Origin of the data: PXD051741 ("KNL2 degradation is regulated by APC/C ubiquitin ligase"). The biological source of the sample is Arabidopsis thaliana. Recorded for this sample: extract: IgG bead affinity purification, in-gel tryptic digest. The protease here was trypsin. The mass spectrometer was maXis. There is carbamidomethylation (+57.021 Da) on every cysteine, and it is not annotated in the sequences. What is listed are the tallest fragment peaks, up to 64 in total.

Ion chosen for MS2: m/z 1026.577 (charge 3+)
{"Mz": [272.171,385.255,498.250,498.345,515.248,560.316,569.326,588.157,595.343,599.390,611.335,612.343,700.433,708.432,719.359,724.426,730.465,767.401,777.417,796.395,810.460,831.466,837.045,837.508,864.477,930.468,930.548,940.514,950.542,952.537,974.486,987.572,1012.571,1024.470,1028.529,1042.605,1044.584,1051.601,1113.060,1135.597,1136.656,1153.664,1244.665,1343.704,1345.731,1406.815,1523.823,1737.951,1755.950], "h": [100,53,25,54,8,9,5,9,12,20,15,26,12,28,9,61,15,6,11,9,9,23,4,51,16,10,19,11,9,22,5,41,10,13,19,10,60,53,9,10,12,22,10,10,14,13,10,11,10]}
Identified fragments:
y2 272.17
y3 385.26
y4 498.35
y5 599.39
y6 700.43
y7 831.47
y8 930.55
y9 987.57
y10 1044.58
y13 1345.73
b4 498.25
b5 611.34
b6 724.43
b7 837.51
b8 952.54
b9 1051.60
Ranking:
#1 [Acetyl]-VQDLLLLDVTPLSLGLETAGGVMTTLIPR: 85%
#2 other: 15%
Formula: C138H237N33O43S
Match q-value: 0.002
Protein: Heat shock 70 kDa protein 1 (HSP70-1, P22953)
Protein's organism: Arabidopsis thaliana
Measured neutral mass: 3076.709 Da
Order not fixed by the main ion series: V1-L4, T10-L16, E17-A19, P28-R29